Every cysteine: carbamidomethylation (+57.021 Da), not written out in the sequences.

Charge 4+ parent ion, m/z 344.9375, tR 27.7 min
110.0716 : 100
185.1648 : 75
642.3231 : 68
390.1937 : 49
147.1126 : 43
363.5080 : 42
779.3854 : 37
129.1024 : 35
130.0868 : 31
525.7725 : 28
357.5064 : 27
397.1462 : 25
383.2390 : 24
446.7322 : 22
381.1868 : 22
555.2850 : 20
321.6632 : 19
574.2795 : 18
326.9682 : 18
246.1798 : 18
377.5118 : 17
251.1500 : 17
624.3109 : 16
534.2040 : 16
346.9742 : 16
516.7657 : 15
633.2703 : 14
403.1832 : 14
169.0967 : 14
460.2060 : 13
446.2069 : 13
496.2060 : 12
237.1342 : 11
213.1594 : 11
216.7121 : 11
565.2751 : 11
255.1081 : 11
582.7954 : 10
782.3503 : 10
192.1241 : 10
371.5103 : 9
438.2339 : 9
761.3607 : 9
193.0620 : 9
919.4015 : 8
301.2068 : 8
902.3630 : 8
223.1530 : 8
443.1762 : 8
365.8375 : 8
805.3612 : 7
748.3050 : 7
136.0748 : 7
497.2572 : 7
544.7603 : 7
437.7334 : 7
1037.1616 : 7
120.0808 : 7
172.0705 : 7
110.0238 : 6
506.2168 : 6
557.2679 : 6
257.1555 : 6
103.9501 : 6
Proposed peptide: IVNGTLHSGDHVK
Confidence: secure, 99%
Modified residues: none; Monoisotopic mass: 1375.7208 Da; Precursor mass error: +0.1 ppm; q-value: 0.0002; Source protein: Elongation factor 4 (lepA, D8DYS9); Location: 213-225; Protein's organism: Segatella baroniae; Precursor neutral mass: 1375.721 Da
Marked peaks:
- 110.0716: immonium H
- 129.1024: y1-H2O
- 130.0868: y1-NH3
- 147.1126: y1
- 172.0705: internal NG
- 185.1648: a2
- 192.1241: y3^2
- 213.1594: b2
- 223.1530: internal LH-CO
- 237.1342: internal HV
- 246.1798: y2
- 251.1500: internal LH
- 321.6632: y6^2
- 381.1868: y7-H2O^2
- 383.2390: y3
- 390.1937: y7^2
- 397.1462: internal HSGD
- 437.7334: y8-H2O^2
- 446.7322: y8^2
- 497.2572: y9^2
- 516.7657: y10-H2O^2
- 525.7725: y10^2
- 555.2850: y5
- 557.2679: b11-H2O^2
- 574.2795: y11-NH3^2
- 582.7954: y11^2
- 624.3109: y6-H2O
- 642.3231: y6
- 761.3607: y7-H2O
- 779.3854: y7

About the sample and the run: The sample derives from Segatella baroniae B14. Prevotella bryantii B14 was grown anaerobically with or without monensin (ethanol vehicle control) and sampled over 72 h for label-free proteomics. The design compares monensin-treated and control cultures across time points, with triplicate cultures. Cleaved with trypsin. Acquisition: HCD on Q Exactive HF.